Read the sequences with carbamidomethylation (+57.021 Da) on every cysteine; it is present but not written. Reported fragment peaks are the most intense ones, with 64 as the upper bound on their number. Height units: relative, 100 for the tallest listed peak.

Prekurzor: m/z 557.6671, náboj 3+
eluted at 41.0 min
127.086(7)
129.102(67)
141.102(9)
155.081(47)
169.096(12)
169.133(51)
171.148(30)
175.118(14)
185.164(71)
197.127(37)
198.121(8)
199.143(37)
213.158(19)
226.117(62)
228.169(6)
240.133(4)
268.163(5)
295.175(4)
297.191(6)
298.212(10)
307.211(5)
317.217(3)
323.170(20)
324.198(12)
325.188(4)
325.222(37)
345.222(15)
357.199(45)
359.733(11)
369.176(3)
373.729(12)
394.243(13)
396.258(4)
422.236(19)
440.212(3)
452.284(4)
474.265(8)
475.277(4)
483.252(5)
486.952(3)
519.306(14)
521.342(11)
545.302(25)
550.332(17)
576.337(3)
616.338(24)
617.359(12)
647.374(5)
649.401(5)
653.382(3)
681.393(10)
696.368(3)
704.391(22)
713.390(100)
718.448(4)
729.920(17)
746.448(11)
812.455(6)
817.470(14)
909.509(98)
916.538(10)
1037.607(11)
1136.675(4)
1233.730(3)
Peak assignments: y1 at 175.12 | y3 at 345.22 | y4 at 474.27 | y5 at 545.30 | y6 at 616.34 | y7 at 713.39 | y7(2+) at 357.20 | y8 at 812.46 | y9 at 909.51 | y10 at 1037.61 | y10(2+) at 519.31 | y11 at 1136.68 | y12 at 1233.73 | y12(2+) at 617.36 | y14(2+) at 681.39 | y15(2+) at 729.92 | y15(3+) at 486.95 | b2 at 213.16 | y7-NH3 at 696.37 | a2 at 185.16 | internal PG-CO at 127.09 | internal AP-CO at 141.10 | internal PG at 155.08 | internal AP at 169.10 | internal VP-CO at 169.13 | internal VP at 197.13 | internal PGA at 226.12 | internal VK at 228.17 | internal PAA at 240.13 | internal APV at 268.16 | internal PGAP at 323.17 | internal PVK at 325.22 | internal PAAE at 369.18 | internal APVK at 396.26 | internal PGAPV at 422.24 | internal PAAEA at 440.21 | internal PVKPV at 521.34 | internal PGAPVK at 550.33
Putative IDs:
* LVPGAPVKPVPAAEAVR (prob. 99%)
Monoisotopic mass: 1669.9879 Da | Mass error: -5.1 ppm | Intensity explained: 73% | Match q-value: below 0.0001 | Protein match: RND efflux system, membrane fusion protein (NITMOv2_0024, A0A0K2G6A9) | Species: Nitrospira moscoviensis
Looks chimeric with: VVVIGATGTIGK, charge 2, m/z 557.84; its peaks: b2 at 199.14 | b3 at 298.21 | y3 at 317.22 | y8 at 704.39 | y9 at 817.47 | y10 at 916.54

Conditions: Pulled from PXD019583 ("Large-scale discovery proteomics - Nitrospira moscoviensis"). Sample species: Nitrospira moscoviensis. Sample conditions: run type: fraction series; strain: M-1; genome: NZ_CP011801.1; material: cells; medium: NOB mineral salts medium with nitrite; setting: membrane bioreactor, steady state; extract: soluble protein fraction, high pH reversed-phase fractionated; fraction: high pH fraction 6. Proteolytic enzyme: trypsin. Which instrument? Q Exactive.